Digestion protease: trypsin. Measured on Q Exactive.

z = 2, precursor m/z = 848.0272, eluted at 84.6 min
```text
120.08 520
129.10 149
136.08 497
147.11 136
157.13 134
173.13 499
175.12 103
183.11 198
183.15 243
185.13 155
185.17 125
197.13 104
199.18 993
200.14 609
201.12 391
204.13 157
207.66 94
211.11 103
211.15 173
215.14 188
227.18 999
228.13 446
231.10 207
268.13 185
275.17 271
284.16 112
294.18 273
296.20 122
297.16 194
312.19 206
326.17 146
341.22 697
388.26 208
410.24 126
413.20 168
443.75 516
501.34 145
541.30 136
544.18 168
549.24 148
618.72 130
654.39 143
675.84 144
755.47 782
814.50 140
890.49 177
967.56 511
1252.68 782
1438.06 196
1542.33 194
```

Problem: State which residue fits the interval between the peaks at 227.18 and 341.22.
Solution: That is a gap of 114.04, so it matches asparagine (N) (residue mass 114.04).

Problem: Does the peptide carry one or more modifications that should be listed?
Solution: Negative.

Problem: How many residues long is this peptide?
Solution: 16 residues.

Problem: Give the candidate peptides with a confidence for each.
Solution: LINISLINELALLAGK
Probability: 0.99

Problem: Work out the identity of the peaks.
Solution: [(227.18, "b2"), (199.18, "a2"), (341.22, "b3"), (275.17, "y3"), (388.26, "y4"), (204.13, "y2"), (129.10, "y1-H2O"), (501.34, "y5"), (814.50, "y8"), (147.11, "y1")]

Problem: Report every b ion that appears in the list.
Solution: b2 and b3.

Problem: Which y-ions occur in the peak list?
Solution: y1, y2, y3, y4, y5 and y8.

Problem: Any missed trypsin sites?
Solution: Zero missed sites.

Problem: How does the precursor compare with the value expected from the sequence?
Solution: The theoretical value, m/z 848.0244, yields a relative error of +3.3 ppm.